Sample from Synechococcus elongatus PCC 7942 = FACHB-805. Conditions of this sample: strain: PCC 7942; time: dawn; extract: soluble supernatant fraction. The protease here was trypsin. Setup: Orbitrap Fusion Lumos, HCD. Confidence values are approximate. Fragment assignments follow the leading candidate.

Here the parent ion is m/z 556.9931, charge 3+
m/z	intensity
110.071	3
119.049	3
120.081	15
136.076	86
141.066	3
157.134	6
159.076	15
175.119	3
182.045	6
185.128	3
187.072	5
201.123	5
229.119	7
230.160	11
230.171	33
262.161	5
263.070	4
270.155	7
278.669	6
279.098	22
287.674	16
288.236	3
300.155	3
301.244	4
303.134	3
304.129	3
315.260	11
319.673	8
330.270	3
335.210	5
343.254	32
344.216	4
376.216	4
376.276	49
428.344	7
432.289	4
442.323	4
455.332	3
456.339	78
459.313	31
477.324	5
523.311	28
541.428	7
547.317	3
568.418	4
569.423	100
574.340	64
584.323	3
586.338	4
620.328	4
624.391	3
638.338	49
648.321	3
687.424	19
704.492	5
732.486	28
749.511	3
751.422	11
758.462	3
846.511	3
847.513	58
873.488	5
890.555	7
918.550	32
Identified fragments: 376.28 y1 +K(tmt); 523.31 y2 +M(ox); 262.16 y2^2+; 638.34 y3 +D; 319.67 y3^2+; 751.42 y4 +L; 376.22 y4^2+; 343.25 b1 +(tmt)-L; 456.34 b2 +L; 569.42 b3 +L; 732.49 b4 +Y; 847.51 b5 +N(deam); 918.55 b6 +A; 459.31 y2-CH4SO; 230.16 y2-CH4SO^2+; 574.34 y3-CH4SO; 620.33 y3-H2O; 287.67 y3-CH4SO^2+; 687.42 y4-CH4SO; 344.22 y4-CH4SO^2+; 758.46 y5-CH4SO; 873.49 y6-CH4SO; 315.26 a1; 428.34 a2; 541.43 a3; 704.49 a4; 890.56 a6; 157.13 int(AL-CO); 159.08 int(N(deam)A-CO); 185.13 int(AL); 187.07 int(N(deam)A); 201.12 int(LD-CO); 229.12 int(LD); 263.07 int(DM(ox)); 279.10 int(YN(deam)); 300.16 int(N(deam)AL); 136.08 Imm-Y; 230.17 cleaved tag
Peptide: (tmt)-LLLYN(deam)ALDM(ox)K(tmt)
Conf.: 99%
Formula: C71[13C]8H131N13[15N]2O21S | Monoisotopic mass: 1667.9574 Da | Error: +0.1 ppm | Intensity explained: 89% | Bond coverage: 9 of 9 | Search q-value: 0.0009 | Precursor neutral mass: 1667.957 Da | Order not fixed by the main ion series: none